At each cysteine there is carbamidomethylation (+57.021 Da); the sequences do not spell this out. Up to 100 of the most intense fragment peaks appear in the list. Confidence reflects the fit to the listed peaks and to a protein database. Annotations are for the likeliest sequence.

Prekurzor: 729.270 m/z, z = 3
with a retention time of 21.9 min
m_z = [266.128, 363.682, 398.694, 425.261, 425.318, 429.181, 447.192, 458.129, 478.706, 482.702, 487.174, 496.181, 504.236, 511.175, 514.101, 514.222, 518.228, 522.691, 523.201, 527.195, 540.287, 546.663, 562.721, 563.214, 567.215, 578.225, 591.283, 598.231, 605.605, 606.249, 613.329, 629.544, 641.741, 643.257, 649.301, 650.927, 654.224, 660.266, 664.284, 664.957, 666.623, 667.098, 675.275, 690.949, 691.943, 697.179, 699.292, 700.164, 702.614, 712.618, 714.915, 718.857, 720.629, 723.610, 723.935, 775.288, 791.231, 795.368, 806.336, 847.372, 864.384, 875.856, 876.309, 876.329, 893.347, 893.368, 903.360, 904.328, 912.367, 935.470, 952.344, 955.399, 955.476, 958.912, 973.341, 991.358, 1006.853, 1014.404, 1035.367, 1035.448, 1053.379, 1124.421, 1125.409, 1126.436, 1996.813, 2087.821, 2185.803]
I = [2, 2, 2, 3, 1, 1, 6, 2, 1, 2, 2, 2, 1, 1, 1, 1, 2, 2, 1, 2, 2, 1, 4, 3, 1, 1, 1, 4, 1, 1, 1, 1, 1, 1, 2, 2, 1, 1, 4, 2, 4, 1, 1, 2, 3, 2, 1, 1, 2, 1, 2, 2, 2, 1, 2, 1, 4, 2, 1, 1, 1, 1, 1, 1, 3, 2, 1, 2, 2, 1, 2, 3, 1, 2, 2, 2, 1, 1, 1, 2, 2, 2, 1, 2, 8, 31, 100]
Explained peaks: 266.128 b2, 363.682 y6^2, 425.261 y3, 447.192 b8-98^2, 482.702 b9-98^2, 487.174 b8-18^2, 496.181 b8^2, 514.101 internal-ACS(+79.97)D, 518.228 b10-98^2, 522.691 b9-18^2, 527.195 y8^2, 540.287 y4, 562.721 y9^2, 567.215 b10^2, 578.225 b5-98, 598.231 y10^2, 641.741 y11^2, 649.301 y12-98^2, 723.610 parent-17^3, 791.231 b6, 795.368 y7-98, 806.336 b7-98, 876.329 y7-17, 893.347 y7, 893.368 b8-98, 904.328 b7, 952.344 y16-17^2, 955.399 y8-98, 973.341 b8-18, 991.358 b8, 1035.367 y8-18, 1035.448 b10-98, 1053.379 y8, 1124.421 y9, 2185.803 parent
Leading candidate: HQQDS(+79.97)DLSAACS(+79.97)DADLHR (99%)
Modifications: phosphorylation on S5 and phosphorylation on S12
Chemical formula: C79H126N28O39P2S
Neutral mass: 2184.788 Da

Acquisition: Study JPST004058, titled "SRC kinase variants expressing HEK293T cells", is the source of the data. Sample species: Homo sapiens. Sample conditions: strain: HEK293T; material: cell lysate; extract: TiO2 phosphopeptide enrichment; genotype: GFP only (control). Peptides were produced with trypsin as the protease.